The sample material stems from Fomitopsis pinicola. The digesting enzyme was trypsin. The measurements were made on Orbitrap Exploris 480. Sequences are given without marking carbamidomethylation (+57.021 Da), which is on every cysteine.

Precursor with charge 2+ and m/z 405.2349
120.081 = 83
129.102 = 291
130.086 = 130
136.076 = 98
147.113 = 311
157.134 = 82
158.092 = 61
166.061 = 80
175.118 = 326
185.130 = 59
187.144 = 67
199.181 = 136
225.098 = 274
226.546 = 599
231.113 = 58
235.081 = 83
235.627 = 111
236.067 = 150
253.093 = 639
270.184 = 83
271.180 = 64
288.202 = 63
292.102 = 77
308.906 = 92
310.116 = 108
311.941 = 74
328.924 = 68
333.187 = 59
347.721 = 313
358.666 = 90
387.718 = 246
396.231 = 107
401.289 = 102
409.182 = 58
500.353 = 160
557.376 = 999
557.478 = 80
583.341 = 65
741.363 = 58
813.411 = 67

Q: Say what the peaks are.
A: y1 +R at 175.118, y2 +I at 288.202, y3 +L at 401.289, y4 +V at 500.353, y5 +G at 557.376, y6++ +H at 347.721, b2 +DH at 253.093, b3 +G at 310.116, b4 +V at 409.182, y1-NH3 at 158.092, y2-NH3 at 271.180, b2-H2O at 235.081, b3-H2O at 292.102, a2 at 225.098, precursor-H2O++ at 396.231

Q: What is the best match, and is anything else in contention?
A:
* DHGVLIR - firm

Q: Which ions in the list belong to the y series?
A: y1, y2, y3, y4, y5 and y6.

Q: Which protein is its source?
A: Phosphotransferase (FOMPIDRAFT_1023050, S8EAM8, Fomitopsis schrenkii), residues 185 to 191.

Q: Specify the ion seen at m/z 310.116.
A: m/z 310.116 = b3; the first 3 residues (DHG), charge 1+.